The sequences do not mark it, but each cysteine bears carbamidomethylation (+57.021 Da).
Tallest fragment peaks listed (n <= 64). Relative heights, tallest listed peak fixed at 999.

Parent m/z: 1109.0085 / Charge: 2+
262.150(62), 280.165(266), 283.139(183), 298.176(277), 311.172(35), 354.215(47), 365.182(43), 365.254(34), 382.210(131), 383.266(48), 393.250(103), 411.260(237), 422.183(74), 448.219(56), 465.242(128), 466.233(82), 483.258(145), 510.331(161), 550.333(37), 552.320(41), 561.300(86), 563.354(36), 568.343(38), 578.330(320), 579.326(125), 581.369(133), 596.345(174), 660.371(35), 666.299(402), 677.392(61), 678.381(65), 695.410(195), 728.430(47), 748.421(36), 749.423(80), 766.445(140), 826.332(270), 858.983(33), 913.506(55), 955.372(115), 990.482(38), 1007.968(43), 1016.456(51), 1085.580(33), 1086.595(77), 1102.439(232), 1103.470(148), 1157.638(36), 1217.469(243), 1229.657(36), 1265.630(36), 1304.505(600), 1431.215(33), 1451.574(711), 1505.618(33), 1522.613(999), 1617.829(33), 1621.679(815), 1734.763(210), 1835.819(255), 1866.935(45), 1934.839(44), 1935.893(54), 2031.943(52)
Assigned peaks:
262.150,y2+ +SR
422.183,y3+ +C
666.299,y5+ +PF
826.332,y6+ +C
955.372,y7+ +E
1102.439,y8+ +F
1217.469,y9+ +D
1304.505,y10+ +S
1451.574,y11+ +F
1522.613,y12+ +A
1621.679,y13+ +V
1734.763,y14+ +I
1835.819,y15+ +T
2031.943,y17+ +PV
1016.456,y17++
283.139,b3+ +NAP
382.210,b4+ +V
483.258,b5+ +T
596.345,b6+ +I
695.410,b7+ +V
766.445,b8+ +A
913.506,b9+ +F
1007.968,y17-NH3++
365.182,b4-NH3+
465.242,b5-H2O+
466.233,b5-NH3+
578.330,b6-H2O+
677.392,b7-H2O+
678.381,b7-NH3+
749.423,b8-NH3+
354.215,a4+
568.343,a6+
280.165,int PVT-H2O
298.176,int PVT
411.260,int PVTI
510.331,int PVTIV
581.369,int PVTIVA
Best candidate: NAPVTIVAFSDFECPFCSR
P(correct): 99%
Elemental formula: C98H145N25O30S2 | Precursor error: -0.3 ppm | Order not shown by the fragments: N1-A2, P15-F16, S18-R19

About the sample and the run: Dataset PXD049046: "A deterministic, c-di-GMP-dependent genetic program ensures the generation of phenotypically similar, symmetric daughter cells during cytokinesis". The sample was obtained from Myxococcus xanthus. Conditions of this sample: material: cells; treatment: biotin 100 µM and cephalexin 35 µg/ml; time: 4 h; medium: 1% CTT liquid medium; extract: streptavidin enrichment of biotinylated proteins, on-bead tryptic digest. Digest: trypsin. Instrument: Orbitrap Exploris 480; fragmentation: HCD.